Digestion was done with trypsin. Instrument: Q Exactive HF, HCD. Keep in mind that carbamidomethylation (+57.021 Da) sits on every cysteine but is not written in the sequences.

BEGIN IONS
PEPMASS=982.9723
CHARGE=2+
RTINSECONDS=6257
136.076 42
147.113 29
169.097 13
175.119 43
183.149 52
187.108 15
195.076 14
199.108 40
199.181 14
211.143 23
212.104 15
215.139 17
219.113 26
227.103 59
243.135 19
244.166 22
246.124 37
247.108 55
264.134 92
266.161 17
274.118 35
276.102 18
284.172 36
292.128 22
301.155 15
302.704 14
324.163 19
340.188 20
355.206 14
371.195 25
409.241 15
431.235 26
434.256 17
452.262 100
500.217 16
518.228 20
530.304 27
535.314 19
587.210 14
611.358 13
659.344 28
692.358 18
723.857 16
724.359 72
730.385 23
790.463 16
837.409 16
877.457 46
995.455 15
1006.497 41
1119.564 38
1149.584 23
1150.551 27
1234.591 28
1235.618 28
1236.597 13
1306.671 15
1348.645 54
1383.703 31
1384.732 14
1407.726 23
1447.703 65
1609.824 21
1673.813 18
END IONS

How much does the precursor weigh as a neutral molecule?
1963.930 Da, which is the difference m/z − 1.00728 multiplied by 2.

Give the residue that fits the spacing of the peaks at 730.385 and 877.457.
It works out to 147.072, which fits phenylalanine (F) (residue mass 147.068).

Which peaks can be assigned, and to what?
y1 175.119, y3 431.235, y4 530.304, y5 659.344, y6 730.385, y7 877.457, y8 1006.497, y9 1119.564, y10 1234.591, y11 1348.645, y12 1447.703, y12++ 724.359, b2 243.135, b3 371.195, b4 518.228, b4-H2O 500.217, a2 215.139

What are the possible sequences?
IEQM[Oxidation]VNDLEFAEVQQR 0.99

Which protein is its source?
Charged multivesicular body protein 6 (vps-20, Q9BL60, Caenorhabditis elegans), residues 88 to 103.